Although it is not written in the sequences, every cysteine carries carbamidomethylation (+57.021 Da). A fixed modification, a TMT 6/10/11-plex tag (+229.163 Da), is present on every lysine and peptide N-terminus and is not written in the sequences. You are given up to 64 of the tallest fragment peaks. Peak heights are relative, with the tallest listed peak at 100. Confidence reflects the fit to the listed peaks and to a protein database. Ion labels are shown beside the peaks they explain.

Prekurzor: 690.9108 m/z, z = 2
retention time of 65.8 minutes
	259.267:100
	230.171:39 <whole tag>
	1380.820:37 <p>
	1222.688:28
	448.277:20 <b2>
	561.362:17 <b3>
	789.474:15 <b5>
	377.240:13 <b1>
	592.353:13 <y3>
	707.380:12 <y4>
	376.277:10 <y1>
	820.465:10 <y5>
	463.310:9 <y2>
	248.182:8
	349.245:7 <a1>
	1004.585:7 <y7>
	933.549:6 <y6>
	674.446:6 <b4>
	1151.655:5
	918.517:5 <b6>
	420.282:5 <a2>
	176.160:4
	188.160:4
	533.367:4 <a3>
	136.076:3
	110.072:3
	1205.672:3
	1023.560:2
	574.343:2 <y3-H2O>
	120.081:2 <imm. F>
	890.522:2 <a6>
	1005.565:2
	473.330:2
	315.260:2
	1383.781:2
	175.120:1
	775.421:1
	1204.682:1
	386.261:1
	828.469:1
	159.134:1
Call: FALIDESK
Assignment confidence: 0.99
Other candidates: -
PTMs: only the fixed ones; Elemental formula: C58[13C]8H107N11[15N]2O18; Calculated monoisotopic mass: 1379.8066 Da; Precursor mass error: +0.3 ppm; Protein match: PTS system trehalose-specific EIIBC component (treP, P39794); Location: 33-40; Taxon: Bacillus subtilis

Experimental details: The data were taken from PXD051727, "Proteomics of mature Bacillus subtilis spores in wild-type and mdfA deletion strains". Origin (species): Bacillus subtilis PY79. Conditions of this sample: strain: PY79; material: mature spores; extract: high pH reversed-phase peptide fraction; fraction: 5. Digestion was done with trypsin. Note that the instrument was Orbitrap Fusion.